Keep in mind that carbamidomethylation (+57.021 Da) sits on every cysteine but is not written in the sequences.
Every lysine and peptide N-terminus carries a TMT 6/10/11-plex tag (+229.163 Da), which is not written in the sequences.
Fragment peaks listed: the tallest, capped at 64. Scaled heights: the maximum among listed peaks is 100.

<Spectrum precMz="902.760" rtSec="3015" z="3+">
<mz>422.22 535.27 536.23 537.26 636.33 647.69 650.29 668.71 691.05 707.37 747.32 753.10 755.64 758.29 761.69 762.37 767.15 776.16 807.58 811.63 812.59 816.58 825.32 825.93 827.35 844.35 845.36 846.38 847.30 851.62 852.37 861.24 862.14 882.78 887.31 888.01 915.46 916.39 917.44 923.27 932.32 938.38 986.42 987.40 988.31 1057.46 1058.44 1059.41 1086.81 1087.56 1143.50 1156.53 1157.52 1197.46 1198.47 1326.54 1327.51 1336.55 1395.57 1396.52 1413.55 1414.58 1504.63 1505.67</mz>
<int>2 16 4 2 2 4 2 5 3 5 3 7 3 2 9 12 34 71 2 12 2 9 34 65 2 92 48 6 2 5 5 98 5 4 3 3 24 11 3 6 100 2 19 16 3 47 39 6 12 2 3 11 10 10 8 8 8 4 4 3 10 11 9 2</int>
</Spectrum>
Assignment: AFSTAGSSGSDESHVAAAPPDICSR 99%
Mods: only the fixed ones; Formula: C109[13C]4H177N32[15N]O42S; Calculated mass: 2705.2554 Da; Explained intensity: 73%; Cleavages seen: 14 of 24; Measured neutral mass: 2705.258 Da; Residues the ladder does not order: A1-T4, G6-S8, G9-D11, D21-I22, C23-R25
Fragment annotation: 422.22 y3; 535.27 y4 or b3; 636.33 b4; 650.29 y5; 707.37 b5; 747.32 y6; 776.16 b14²⁺; 816.58 b15-H2O²⁺; 825.32 b15²⁺; 844.35 y7; 845.36 y7 iso1; 861.24 b16²⁺; 915.46 y8; 916.39 y8 iso1; 932.32 b18²⁺; 938.38 b8; 986.42 y9; 1057.46 y10; 1058.44 y10 iso1; 1086.81 b21²⁺ or y22²⁺; 1156.53 y11; 1157.52 y11 iso1; 1197.46 b11; 1198.47 b11 iso1; 1326.54 b12; 1327.51 b12 iso1; 1395.57 b13-H2O; 1396.52 b13-H2O iso1; 1413.55 b13

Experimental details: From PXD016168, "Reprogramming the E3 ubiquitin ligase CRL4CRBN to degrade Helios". Source species: Homo sapiens. Experimental condition: run type: fraction series; strain: Jurkat; material: cells; health: T-cell acute lymphoblastic leukemia cell line; time: 4 hours; tmt channels: vehicle (DMSO) x3, ALV1 1 µM, ALV2 1 µM; fraction: 5. Enzyme used for proteolysis: trypsin. Instrument: Orbitrap Fusion Lumos, CID. Fragment masses are of low resolution, good to about 0.5 m/z.